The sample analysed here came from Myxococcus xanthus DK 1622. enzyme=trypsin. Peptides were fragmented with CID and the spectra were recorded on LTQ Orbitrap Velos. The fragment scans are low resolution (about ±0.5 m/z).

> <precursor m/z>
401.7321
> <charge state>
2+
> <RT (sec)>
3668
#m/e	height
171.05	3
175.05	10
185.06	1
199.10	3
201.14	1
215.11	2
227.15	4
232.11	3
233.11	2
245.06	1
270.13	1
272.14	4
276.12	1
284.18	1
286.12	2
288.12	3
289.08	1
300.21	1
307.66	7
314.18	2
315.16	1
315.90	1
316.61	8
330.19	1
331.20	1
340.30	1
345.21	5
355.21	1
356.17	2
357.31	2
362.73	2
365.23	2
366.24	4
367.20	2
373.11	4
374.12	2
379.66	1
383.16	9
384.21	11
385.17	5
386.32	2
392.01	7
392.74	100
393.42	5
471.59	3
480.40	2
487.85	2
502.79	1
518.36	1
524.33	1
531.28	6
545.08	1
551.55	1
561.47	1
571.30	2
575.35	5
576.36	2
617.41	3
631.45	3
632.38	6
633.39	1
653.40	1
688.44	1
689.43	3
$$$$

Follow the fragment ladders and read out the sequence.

Precursor (2+) at m/z 401.7321: neutral mass 801.450 Da.

y series read C-terminus first; origin at water plus a proton (19.018):
y1 175.05: +156.03 = R
y2 232.11: +57.06 = G
y3 345.21: +113.10 = L/I
y4 531.28: +186.07 = W
y5 632.38: +101.10 = T
y6 689.43: +57.05 = G
The gap from the last y ion to the whole peptide (MH+) is 113.03, which corresponds to L/I

b series from the N-terminal end, starting value H+ (1.007):
b2 171.05: +170.04 = a gap, perhaps A + V, or G + L/I
b3 272.14: +101.09 = T
b5 571.30: +299.16 = a gap, perhaps L/I + W
From the last b ion to the whole peptide (MH+ - H2O): 213.15 = a gap, perhaps G + R, or N + V

Answer: the peptide is LGTWLGR, with calculated mass 801.450 Da. These steps cannot tell L from I.

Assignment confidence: firm
Annotation: 171.05 -> b2, 175.05 -> y1, 232.11 -> y2, 272.14 -> b3, 316.61 -> y5++, 345.21 -> y3, 392.74 -> precursor-H2O++, 531.28 -> y4, 571.30 -> b5, 632.38 -> y5, 633.39 -> y5 M+1, 689.43 -> y6